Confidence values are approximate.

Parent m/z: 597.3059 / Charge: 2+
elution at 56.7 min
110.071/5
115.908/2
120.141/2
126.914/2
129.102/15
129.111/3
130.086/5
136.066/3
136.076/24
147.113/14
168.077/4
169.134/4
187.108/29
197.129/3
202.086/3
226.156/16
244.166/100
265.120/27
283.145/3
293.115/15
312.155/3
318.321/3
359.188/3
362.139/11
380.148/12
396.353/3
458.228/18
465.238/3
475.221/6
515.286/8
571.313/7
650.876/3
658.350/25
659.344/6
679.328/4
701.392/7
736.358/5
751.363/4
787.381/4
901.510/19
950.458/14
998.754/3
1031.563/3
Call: YESLK[Carboxymethyl]GVDPK (75%)
Observed mass: 1192.597 Da
Peak annotations:
- y(1)-H2O, 129.102
- y(1)-NH3, 130.086
- imm Y, 136.076
- y(1), 147.113
- y(2)-H2O, 226.156
- y(2), 244.166
- a(2), 265.120
- b(2), 293.115
- int(VDP), 312.155
- y(3), 359.188
- b(3)-H2O, 362.139
- b(3), 380.148
- int(K[Carboxymethyl]GVD), 458.228
- b(4)-H2O, 475.221
- y(5), 515.286
- b(5), 679.328
- y(6), 701.392
- b(6), 736.358
- y(8), 901.510
- b(8), 950.458

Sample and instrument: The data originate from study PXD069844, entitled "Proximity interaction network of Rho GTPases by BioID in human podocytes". The sample was sourced from Homo sapiens. Recorded for this sample: material: immortalized podocytes, streptavidin pulldown. enzyme=trypsin. MS instrument: Orbitrap Fusion.